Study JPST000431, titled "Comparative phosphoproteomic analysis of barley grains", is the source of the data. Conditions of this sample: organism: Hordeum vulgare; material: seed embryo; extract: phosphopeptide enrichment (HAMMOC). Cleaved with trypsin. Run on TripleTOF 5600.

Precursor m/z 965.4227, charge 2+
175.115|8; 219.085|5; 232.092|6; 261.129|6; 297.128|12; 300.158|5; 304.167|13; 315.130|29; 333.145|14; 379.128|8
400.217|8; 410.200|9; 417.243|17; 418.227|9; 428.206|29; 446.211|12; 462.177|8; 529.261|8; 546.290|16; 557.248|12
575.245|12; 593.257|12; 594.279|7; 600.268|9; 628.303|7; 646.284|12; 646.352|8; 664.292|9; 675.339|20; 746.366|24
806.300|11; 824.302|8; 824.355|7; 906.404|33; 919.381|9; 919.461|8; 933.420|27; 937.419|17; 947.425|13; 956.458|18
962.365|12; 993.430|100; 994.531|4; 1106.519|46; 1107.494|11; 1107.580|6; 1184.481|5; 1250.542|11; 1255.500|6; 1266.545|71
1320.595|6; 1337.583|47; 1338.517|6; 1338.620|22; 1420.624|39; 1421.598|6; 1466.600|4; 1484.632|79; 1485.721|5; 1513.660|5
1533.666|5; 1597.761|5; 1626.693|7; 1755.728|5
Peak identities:
y1+ 175.115
y2+ 304.167
y3+ 417.243
y4+ 546.290
y5+ 675.339
y6+ 746.366
y7+ 906.404
y8+ 993.430
y9+ 1106.519
y10+ 1266.545
y11+ 1337.583
y12+ 1484.632
b3+ 232.092
b4+ 333.145
b6+ 593.257
b7+ 664.292
b9+ 937.419
b11+ 1184.481
b12+ 1255.500
b15+ 1626.693
b16+ 1755.728
y3-NH3+ 400.217
y4-NH3+ 529.261
y12-CH4SO+ 1420.624
y12-H2O+ 1466.600
b4-H2O+ 315.130
b5-H2O+ 428.206
b6-H2O+ 575.245
b7-H2O+ 646.284
prec-CH4SO++ 933.420
internal IM(ox) 261.129
Potential peptides:
1) SGSTIM(ox)AC(cam)ISC(cam)AEELER [0.99]
Modified residues: oxidation on M6, carbamidomethylation on C8 and carbamidomethylation on C11
Formula: C75H128N22O31S3
Monoisotopic mass: 1928.8278 Da
Mass error: +1.6 ppm
Bonds covered: 14 of 16
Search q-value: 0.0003
Observed mass: 1928.831 Da
Order not shown by the fragments: S1-S3